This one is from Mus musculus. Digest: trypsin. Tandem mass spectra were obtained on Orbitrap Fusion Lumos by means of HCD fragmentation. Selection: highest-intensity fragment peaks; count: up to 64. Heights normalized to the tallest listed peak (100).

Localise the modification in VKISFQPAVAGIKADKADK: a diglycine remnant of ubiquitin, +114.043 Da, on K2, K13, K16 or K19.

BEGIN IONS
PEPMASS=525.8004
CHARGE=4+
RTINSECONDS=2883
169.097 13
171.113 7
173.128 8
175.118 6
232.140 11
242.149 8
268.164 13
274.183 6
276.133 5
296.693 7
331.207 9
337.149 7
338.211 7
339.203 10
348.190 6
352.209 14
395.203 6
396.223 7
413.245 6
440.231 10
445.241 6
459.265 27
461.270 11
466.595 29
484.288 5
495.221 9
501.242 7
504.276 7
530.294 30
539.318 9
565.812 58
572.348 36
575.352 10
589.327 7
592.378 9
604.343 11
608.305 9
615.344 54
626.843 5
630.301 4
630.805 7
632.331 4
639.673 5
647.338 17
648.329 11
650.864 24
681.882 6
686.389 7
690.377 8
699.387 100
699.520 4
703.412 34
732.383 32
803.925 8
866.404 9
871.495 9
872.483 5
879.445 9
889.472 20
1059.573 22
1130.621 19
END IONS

The site turns out to be K13: VKISFQPAVAGIK[GG]ADKADK. The fragment evidence, y(4) at 461.270 and y(6) at 647.338, agrees with K13 but not with K16. There is a fit between y(4) at 461.270 and y(6) at 647.338 and K13, and none between y(4) at 461.270 and y(6) at 647.338 and K19. y(10)^2+ at 565.812, y(11)^2+ at 615.344 and y(13)^2+ at 699.387 will fit K13 but will not fit K2.

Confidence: 0.98
Fragment ions: {"699.387": "y(13)^2+", "565.812": "y(10)^2+", "615.344": "y(11)^2+", "703.412": "b(6)", "530.294": "y(9)^2+", "466.595": "y(13)^3+", "650.864": "y(12)^2+", "1059.573": "y(9)", "889.472": "y(7)", "1130.621": "y(10)", "647.338": "y(6)", "352.209": "b(6)^2+", "169.097": "PA internal", "268.164": "PAV internal", "461.270": "y(4)", "575.352": "b(5)", "339.203": "PAVA internal", "871.495": "b(8)", "242.149": "AVA internal", "690.377": "y(13)-H2O^2+", "686.389": "b(6)-NH3", "171.113": "AV internal", "396.223": "QPAV internal", "445.241": "y(7)^2+", "348.190": "ISF internal", "276.133": "FQ internal", "484.288": "AGIK[GG] internal", "630.301": "y(6)-NH3"}